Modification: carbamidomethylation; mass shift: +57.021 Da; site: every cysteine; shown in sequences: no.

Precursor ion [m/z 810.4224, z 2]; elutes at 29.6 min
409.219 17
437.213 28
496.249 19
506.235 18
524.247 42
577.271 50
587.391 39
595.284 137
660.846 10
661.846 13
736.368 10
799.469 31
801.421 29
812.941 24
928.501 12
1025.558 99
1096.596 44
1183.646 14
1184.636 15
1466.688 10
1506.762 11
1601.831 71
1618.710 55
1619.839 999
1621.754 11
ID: IGEHSAPEPDLTVVR - 99%
Mods: none
Formula: C70H114N20O24
Monoisotopic mass: 1618.8315 Da
Precursor mass error: -0.8 ppm
Protein match: PD-(D/E)xK nuclease protein (CCNA_03008, A0A0H3CAI3)
Residues: 90-104
Residues the ladder does not order: G2-E3, P9-D10, L11-R15
Peaks accounted for: 409.219 a4, 437.213 b4, 496.249 a5, 506.235 b5-H2O, 524.247 b5, 577.271 b6-H2O, 587.391 y5, 595.284 b6, 660.846 y12²⁺, 799.469 y7, 801.421 precursor-H2O²⁺, 928.501 y8, 1025.558 y9, 1096.596 y10, 1183.646 y11, 1506.762 y14, 1619.839 precursor

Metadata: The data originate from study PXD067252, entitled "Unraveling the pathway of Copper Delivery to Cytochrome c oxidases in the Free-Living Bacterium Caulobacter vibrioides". Sample species: Caulobacter vibrioides NA1000. Experimental condition: strain: NA1000; material: whole cells. Peptides were produced with trypsin as the protease. Spectra from timsTOF Pro.